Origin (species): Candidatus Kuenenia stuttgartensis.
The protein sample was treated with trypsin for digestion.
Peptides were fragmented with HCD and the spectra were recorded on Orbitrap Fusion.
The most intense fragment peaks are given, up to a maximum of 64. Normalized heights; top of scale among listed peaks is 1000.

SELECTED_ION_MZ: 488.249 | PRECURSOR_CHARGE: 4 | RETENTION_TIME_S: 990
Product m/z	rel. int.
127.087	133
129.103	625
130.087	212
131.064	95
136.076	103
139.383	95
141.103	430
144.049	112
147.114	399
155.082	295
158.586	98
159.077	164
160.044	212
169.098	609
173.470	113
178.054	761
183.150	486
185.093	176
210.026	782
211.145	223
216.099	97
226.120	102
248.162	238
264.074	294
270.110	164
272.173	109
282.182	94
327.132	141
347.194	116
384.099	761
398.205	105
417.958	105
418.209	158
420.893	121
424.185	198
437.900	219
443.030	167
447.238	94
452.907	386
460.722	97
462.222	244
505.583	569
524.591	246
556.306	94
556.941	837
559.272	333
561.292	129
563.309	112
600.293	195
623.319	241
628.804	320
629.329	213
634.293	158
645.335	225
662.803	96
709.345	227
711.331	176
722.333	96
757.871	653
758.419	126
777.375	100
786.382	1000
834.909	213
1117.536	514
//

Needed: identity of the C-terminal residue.
Lysine (K)

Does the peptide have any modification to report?
Yes. Modification entry: carbamidomethylation on C11.

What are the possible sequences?
APLPGPGDKPC(+57.02)TERPETK, probability 99%

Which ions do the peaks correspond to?
147.11 [y_1], 248.16 [y_2], 1117.54 [y_9], 559.27 [y_9(2+)], 623.32 [y_10(2+)], 709.35 [y_12(2+)], 757.87 [y_13(2+)], 505.58 [y_13(3+)], 786.38 [y_14(2+)], 524.59 [y_14(3+)], 834.91 [y_15(2+)], 556.94 [y_15(3+)], 417.96 [y_15(4+)], 169.10 [b_2], 282.18 [b_3], 129.10 [y_1-H2O], 130.09 [y_1-NH3], 777.38 [y_14-H2O(2+)], 141.10 [a_2], 127.09 [internal PG-CO], 155.08 [internal PG], 183.15 [internal PL-CO], 211.15 [internal PL], 270.11 [internal PGD], 327.13 [internal GPGD], 398.21 [internal PGDK], 424.19 [internal PGPGD], 418.21 [y_15(4+)+i]